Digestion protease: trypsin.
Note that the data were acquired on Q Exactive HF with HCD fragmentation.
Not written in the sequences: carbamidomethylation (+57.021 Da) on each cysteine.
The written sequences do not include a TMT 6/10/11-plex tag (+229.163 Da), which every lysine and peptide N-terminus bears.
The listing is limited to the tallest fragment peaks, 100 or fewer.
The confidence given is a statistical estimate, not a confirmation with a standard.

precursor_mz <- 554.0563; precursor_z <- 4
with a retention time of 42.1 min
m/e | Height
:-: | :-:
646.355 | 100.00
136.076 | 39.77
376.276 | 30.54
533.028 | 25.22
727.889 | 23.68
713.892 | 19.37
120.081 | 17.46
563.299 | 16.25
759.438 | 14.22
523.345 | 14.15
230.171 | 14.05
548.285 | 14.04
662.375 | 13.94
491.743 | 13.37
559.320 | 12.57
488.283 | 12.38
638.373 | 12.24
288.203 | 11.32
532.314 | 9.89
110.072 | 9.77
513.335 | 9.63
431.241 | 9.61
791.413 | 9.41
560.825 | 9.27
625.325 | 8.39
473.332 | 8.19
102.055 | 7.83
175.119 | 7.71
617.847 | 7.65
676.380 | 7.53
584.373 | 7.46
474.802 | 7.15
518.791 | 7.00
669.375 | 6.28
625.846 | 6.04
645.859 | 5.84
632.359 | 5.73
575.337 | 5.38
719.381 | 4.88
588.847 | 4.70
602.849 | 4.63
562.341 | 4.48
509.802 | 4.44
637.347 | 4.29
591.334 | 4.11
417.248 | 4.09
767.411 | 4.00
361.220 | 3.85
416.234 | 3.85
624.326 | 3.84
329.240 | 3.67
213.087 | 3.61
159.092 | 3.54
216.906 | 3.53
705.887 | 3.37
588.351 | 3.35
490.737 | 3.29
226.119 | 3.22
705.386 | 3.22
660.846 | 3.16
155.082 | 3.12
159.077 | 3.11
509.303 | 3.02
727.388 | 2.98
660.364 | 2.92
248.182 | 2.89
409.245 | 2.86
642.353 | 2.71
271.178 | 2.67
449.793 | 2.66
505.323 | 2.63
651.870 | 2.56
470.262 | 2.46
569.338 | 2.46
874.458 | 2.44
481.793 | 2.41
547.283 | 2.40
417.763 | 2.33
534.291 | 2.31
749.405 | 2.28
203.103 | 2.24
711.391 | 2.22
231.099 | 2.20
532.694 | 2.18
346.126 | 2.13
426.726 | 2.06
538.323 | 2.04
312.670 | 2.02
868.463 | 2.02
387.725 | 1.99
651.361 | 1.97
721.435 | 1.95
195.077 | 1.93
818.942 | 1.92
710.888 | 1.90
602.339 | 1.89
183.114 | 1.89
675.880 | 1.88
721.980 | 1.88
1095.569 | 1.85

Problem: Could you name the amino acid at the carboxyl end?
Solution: That is arginine (R).

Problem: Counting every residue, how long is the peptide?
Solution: 16 amino acid residues.

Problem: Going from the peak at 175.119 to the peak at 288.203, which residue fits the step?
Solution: The separation is 113.084, consistent with leucine or isoleucine (L/I) at residue mass 113.084.

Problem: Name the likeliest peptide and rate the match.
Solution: VFDKDGNGYISAAELR
Estimated probability: 0.99

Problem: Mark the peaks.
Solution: E immonium at 102.055, F immonium at 120.081, Y immonium at 136.076, int. SA at 159.077, y1 at 175.119, tag ion at 230.171, y2-NH3 at 271.178, y2 at 288.203, b1 at 329.240, y3 at 417.248, b4^2+ at 474.802, y4 at 488.283, b5^2+ at 532.314, y10^2+ at 547.283, y5 at 559.320, b6^2+ at 560.825, b3 at 591.334, b7^2+ at 617.847, b8-H2O^2+ at 637.347, y6 at 646.355, b9-NH3^2+ at 719.381, b9^2+ at 727.889, y7 at 759.438, b11-H2O^2+ at 818.942
Probable co-eluting peptide: DAFVETEDFK [z=3] - y1 at 376.276, b2 at 416.234, y2 at 523.345, y3 at 638.373, b4 at 662.375, y4 at 767.411, b5 at 791.413, y5 at 868.463